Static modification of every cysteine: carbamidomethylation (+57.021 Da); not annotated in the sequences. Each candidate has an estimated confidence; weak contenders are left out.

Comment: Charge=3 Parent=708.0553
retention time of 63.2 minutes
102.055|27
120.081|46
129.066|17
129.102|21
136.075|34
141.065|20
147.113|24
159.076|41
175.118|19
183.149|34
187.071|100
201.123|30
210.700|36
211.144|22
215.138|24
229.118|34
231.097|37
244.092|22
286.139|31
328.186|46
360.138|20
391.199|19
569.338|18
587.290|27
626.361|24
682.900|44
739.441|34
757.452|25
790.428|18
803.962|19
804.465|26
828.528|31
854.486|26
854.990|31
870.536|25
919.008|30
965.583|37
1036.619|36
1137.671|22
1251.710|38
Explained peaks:
imm. E 102.055
a2 159.076
y1 175.118
b2 187.071
internal-EV-28 201.123
internal-EV 229.118
internal-ET 231.097
b3 286.139
internal-ETE 360.138
y10^2+ 569.338
y11^2+ 626.361
y12^2+ 682.900
y13^2+ 739.441
y14^2+ 803.962
y14^2+ 13C 804.465
y7 828.528
y15^2+ 854.486
y15^2+ 13C 854.990
y16^2+ 919.008
y8 965.583
y9 1036.619
y10 1137.671
y11 1251.710
Putative peptide: GEVETELINTAHTNVLLLR
P(correct): 0.99
Elemental formula: C92H156N26O31; Theoretical neutral mass: 2121.1430 Da; Precursor mass error: +0.5 ppm; Share of listed intensity explained: 62%; Bond coverage: 12 of 18; Measured neutral mass: 2121.144 Da; Residues the ladder does not order: G1-E2, T13-L18

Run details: This one is from Actinia fragacea. Sample details: extract: SDT buffer protein extract, trypsin digest. Proteins were proteolysed with trypsin. The peptides were measured on Q Exactive HF.